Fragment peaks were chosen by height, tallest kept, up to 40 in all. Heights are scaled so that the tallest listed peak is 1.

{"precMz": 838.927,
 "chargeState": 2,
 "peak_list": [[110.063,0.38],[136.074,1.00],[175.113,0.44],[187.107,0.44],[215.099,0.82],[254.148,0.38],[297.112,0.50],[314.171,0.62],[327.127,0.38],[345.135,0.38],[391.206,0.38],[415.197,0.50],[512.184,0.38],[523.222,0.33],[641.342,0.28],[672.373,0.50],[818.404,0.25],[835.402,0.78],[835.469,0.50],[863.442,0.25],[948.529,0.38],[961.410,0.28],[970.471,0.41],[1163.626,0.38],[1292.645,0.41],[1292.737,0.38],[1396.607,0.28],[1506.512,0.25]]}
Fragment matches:
- y6, 672.373
- y8 +IY, 948.529
- y10 +SQ, 1163.626
- y11 +E, 1292.645
- b2 +VD, 215.099
- b3 +V, 314.171
- y7-NH3, 818.404
- a2, 187.107
- immonium Y, 136.074
Match: VDVAESQIYPLSEAR
Chance of being right: 0.90
Mods: none | Monoisotopic mass: 1675.8417 Da | Intensity explained: 39% | Backbone bonds with an ion: 6 of 14 | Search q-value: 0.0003

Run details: Organism: Klebsiella pneumoniae. Experimental condition: extract: phosphopeptide enrichment. The peptides result from digestion with trypsin. The instrument was TripleTOF 5600.